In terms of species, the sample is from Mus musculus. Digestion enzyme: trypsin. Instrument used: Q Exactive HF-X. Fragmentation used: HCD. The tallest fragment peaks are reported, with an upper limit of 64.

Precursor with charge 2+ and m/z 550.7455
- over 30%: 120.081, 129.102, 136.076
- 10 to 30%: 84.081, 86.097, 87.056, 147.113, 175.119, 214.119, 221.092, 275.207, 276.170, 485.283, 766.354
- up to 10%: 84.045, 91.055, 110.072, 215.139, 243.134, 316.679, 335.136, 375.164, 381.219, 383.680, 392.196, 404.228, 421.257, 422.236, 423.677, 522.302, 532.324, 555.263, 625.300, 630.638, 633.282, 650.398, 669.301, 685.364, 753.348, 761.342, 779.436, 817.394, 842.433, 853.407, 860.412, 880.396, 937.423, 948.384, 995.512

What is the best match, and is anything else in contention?
YGNPNYGGMK (0.99)

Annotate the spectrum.
84.081 Imm-K-NH3 | 87.056 Imm-N | 129.102 y1-H2O | 136.076 Imm-Y | 147.113 y1 | 221.092 b2 | 335.136 b3 | 375.164 y4-NH3 | 383.680 y7 2+ | 392.196 y4 | 555.263 y5 | 669.301 y6 | 766.354 y7 | 880.396 y8 | 937.423 y9

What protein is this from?
Nuclear cap-binding protein subunit 3 (Ncbp3, Q8BZR9), residues 283 to 292.

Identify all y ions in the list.
y1, y4, y5, y6, y7, y8 and y9.

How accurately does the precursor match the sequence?
With a calculated m/z of 550.7451, the error comes to +0.7 ppm.

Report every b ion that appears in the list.
b2 and b3.